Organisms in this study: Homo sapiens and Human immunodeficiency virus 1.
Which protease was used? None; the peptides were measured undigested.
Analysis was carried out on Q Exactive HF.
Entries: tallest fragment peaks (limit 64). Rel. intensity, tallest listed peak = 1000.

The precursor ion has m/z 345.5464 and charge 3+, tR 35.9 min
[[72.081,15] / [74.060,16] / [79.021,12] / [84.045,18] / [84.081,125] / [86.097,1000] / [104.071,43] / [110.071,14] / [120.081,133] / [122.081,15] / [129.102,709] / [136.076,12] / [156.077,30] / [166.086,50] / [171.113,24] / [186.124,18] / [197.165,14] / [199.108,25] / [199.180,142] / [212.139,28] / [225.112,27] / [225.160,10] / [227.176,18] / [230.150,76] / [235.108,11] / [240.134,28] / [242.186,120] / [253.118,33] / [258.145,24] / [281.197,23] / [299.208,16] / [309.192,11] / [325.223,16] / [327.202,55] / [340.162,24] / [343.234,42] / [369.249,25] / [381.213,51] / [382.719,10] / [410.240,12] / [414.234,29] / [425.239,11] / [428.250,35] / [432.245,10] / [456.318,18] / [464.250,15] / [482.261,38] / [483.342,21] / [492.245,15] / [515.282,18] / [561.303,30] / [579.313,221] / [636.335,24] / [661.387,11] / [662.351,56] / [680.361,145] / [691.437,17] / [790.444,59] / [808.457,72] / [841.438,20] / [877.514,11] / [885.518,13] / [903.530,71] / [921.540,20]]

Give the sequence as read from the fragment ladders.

Precursor at m/z 345.5464 and 3+, hence neutral mass 1033.617 Da.

y ladder, starting at 19.018 for water plus a proton, read from the C-terminus:
y1 166.086: +147.068 = F
y2 253.118: +87.032 = S
y3 381.213: +128.095 = K
y4 482.261: +101.048 = T
y5 579.313: +97.052 = P
y6 680.361: +101.048 = T
y7 808.457: +128.096 = K
y8 921.540: +113.083 = L/I
What remains between the final y ion and the whole peptide (MH+)? 113.08 = L/I

b series read N-terminus first; origin at a proton (1.007):
b2 227.176: +226.169 = possibly L/I + L/I
b4 456.318: +229.142 = possibly K + T

LIKTPTKSF, calculated mass 1033.617 Da, is the peptide that was matched. The mass differences alone cannot distinguish L from I.

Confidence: confident
Matched peaks: 86.097 is L/I immonium, 579.313 is y5, 680.361 is y6, 199.180 is a2, 120.081 is F immonium, 84.081 is K-NH3 immonium, 242.186 is internal-IK, 230.150 is internal-KT, 808.457 is y7, 903.530 is y8-H2O, 790.444 is y7-H2O, 662.351 is y6-H2O, 327.202 is internal-KTP, 381.213 is y3, 166.086 is y1, 343.234 is internal-IKT, 482.261 is y4, 428.250 is internal-KTPT, 253.118 is y2, 561.303 is y5-H2O, 414.234 is internal-PTKS, 212.139 is internal-KT-H2O, 199.108 is internal-TP, 171.113 is internal-TP-CO, 921.540 is y8, 227.176 is b2, 456.318 is b4, 74.060 is T immonium, 325.223 is internal-IKT-H2O, 464.250 is y4-H2O, 235.108 is y2-H2O, 309.192 is internal-KTP-H2O